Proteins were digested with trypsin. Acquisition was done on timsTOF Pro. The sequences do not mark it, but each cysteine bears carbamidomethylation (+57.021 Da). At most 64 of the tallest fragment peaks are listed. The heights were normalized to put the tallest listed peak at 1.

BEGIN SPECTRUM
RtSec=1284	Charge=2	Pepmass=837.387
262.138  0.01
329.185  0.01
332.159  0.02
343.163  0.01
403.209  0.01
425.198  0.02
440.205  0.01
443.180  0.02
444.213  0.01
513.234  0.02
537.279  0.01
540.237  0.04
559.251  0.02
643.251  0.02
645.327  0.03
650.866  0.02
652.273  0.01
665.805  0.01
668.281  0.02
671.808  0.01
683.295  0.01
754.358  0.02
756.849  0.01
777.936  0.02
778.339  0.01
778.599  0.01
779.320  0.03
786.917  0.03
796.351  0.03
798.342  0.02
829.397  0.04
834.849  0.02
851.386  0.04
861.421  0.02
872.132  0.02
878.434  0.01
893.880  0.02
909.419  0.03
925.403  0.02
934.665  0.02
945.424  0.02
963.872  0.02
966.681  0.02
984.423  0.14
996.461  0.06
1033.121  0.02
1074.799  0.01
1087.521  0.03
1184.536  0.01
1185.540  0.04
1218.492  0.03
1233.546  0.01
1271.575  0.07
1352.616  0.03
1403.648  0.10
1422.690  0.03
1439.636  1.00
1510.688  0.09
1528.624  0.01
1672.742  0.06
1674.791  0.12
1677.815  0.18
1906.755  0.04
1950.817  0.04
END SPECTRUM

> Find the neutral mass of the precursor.
Computed: 1672.759 Da. Method: (m/z − 1.00728) × 2.

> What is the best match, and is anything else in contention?
YAPASSTSIQQDYDK
Assignment confidence: 99%

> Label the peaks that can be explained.
| m/z | ion |
|---|---|
| 262.138 | y2 |
| 425.198 | y3 |
| 540.237 | y4 |
| 668.281 | y5 |
| 796.351 | y6 |
| 909.419 | y7 |
| 996.461 | y8 |
| 1184.536 | y10 |
| 1271.575 | y11 |
| 671.808 | y12++ |
| 1510.688 | y14 |
| 332.159 | b3 |
| 878.434 | b9 |
| 778.339 | y6-H2O |
| 779.320 | y6-NH3 |
| 559.251 | b6-H2O |

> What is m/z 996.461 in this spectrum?
The ion at m/z 996.461 is y8, corresponding to the last 8 residues (SIQQDYDK), charge 1+.

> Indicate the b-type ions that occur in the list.
b3 and b9.